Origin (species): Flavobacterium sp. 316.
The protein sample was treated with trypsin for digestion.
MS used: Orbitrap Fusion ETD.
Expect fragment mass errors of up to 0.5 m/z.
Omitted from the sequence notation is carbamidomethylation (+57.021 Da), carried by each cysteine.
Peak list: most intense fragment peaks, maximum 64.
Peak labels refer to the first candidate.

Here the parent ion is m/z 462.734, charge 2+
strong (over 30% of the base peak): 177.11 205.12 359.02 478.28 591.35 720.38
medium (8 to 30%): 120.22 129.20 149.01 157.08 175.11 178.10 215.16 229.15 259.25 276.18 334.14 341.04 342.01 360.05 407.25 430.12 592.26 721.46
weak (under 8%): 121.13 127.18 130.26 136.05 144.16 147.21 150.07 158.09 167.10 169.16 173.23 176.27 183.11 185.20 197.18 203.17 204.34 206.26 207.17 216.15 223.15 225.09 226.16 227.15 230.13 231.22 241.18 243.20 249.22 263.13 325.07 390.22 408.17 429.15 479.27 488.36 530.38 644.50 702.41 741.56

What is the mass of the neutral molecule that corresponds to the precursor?
That works out to 923.453 Da: (m/z − 1.00728) × 2.

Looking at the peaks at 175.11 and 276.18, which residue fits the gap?
The spacing comes out at 101.07. That corresponds to threonine (T), residue mass 101.05.

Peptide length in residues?
The peptide is 8 residues long.

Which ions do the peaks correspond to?
120.22 = immonium F; 157.08 = y1-H2O; 175.11 = y1; 177.11 = a2; 205.12 = b2; 259.25 = y2-NH3; 276.18 = y2; 334.14 = b3; 390.22 = y3-NH3; 407.25 = y3; 408.17 = y3 13C; 429.15 = b4-H2O; 478.28 = y4; 479.27 = y4 13C; 591.35 = y5; 592.26 = y5 13C; 702.41 = y6-H2O; 720.38 = y6; 721.46 = y6 13C

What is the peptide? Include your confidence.
GFELAMTR (confident)